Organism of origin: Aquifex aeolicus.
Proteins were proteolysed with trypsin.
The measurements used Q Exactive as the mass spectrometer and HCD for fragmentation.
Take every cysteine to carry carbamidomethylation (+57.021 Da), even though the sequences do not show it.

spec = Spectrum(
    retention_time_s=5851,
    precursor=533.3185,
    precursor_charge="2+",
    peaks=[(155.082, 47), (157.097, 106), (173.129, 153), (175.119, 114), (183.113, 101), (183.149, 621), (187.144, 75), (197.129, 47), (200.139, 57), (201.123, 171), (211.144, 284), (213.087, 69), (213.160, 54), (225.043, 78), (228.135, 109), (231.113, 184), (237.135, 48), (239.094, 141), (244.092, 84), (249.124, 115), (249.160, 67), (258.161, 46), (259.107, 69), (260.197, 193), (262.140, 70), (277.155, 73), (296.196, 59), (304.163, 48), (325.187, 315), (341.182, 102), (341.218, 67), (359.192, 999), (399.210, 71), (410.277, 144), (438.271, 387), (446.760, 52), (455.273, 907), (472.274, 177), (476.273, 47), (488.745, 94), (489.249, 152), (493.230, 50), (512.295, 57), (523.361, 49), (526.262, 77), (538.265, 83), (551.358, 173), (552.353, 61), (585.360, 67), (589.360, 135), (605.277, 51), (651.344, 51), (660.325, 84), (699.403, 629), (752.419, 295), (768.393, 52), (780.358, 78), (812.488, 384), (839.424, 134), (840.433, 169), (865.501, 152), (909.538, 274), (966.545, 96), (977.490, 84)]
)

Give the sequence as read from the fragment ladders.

With m/z 533.3185 and charge 2+, the precursor has a neutral mass of 1064.622 Da.

y ladder, read from the C-terminal end, beginning with water plus a proton (19.018):
y2 262.140: +243.122 = maybe D + K, or R + S; order not shown
y3 359.192: +97.052 = P
y4 472.274: +113.082 = L/I
y5 585.360: +113.086 = L/I
y6 699.403: +114.043 = N
y7 812.488: +113.085 = L/I
y8 909.538: +97.050 = P
Whole peptide (MH+) minus the last y ion: 156.09 = maybe R, or G + V; order not shown

That gives [156.09]PLNLLP[243.122]; these steps do not settle the rest. Mass does not tell L from I, so L stands for either.

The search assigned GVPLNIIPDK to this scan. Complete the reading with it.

- GV: calculated 156.090, observed 156.09
- DK: calculated 243.122, observed 243.122
Its calculated mass is 1064.623 Da, and the precursor gives 1064.622.

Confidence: confident
Marked peaks: b2 157.10, y2 262.14, int PLN 325.19, y3-H2O 341.18, int LNI 341.22, y3 359.19, int PLNI 438.27, y8-NH3^2 446.76, y8^2 455.27, y4 472.27, int PLNII 551.36, y5 585.36, y6 699.40, y7 812.49, y8 909.54